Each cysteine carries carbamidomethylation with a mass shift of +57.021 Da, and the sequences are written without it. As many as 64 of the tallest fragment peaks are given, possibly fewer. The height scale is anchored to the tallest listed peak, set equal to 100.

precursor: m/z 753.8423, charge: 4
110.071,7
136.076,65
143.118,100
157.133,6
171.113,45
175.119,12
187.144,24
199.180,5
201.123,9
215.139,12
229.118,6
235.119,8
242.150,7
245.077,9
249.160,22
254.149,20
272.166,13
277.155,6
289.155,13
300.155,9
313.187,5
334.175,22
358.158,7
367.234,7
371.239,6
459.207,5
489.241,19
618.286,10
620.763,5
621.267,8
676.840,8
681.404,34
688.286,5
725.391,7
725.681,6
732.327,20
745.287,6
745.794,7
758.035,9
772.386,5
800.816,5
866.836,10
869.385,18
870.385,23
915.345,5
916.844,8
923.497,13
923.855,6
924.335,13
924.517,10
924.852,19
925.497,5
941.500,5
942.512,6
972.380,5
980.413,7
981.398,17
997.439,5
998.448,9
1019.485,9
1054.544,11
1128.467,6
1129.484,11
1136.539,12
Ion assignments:
* 175.12 = y1
* 489.24 = y4
* 618.29 = y5
* 732.33 = y6
* 869.39 = y7
* 997.44 = y8
* 171.11 = b2
* 941.50 = b9
* 358.16 = y6-NH3^2
* 980.41 = y8-NH3
* 620.76 = y10-NH3^2
* 254.15 = b3-H2O
* 367.23 = b4-H2O
* 923.50 = b9-H2O
* 143.12 = a2
* 313.19 = internal LQA
* 459.21 = internal TIED
* 110.07 = H immonium
* 621.27 = y10-NH3^2 iso1
Top candidate: AVTIEDLQALLDNEDDEMQHNEGQER (strong, 90%)
PTMs: none | Precursor error: -0.4 ppm | Bonds covered: 8 of 25 | Neutral mass: 3011.340 Da | Residues whose order the peaks leave open: A1-V2, T3-A9, L10-M18, G23-E25

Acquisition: The sample was obtained from Homo sapiens. The fragmentation method was HCD.